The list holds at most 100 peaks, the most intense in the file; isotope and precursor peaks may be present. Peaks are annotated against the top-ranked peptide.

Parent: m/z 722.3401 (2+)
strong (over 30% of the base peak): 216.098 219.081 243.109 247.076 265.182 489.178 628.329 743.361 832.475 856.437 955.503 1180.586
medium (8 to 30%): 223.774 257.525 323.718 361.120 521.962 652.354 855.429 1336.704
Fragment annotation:
- y2, 265.182
- y5, 628.329
- y6, 743.361
- y7, 856.437
- y8, 955.503
- b2, 247.076
- b3, 361.120
- b4, 489.178
- y10-NH3, 1180.586
- a2, 219.081
- internal-NQ, 243.109
Peptide: DMNQVLDAYENK[Label:2H(4)]
How sure: 0.99
Theoretical neutral mass: 1442.6650 Da
Error: +0.5 ppm
Bonds covered: 7 of 11
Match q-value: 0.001
From protein: Tryptophan--tRNA ligase, cytoplasmic (WARS1, P23381)
Position in protein: 142-153
Neutral mass: 1442.666 Da

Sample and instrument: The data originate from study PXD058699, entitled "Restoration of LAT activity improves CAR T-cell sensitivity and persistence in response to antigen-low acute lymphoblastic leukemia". The analysed material came from Homo sapiens. Protease: trypsin. MS/MS acquired on Q Exactive HF-X. The software merged each recognised isotope cluster into one peak at charge 1.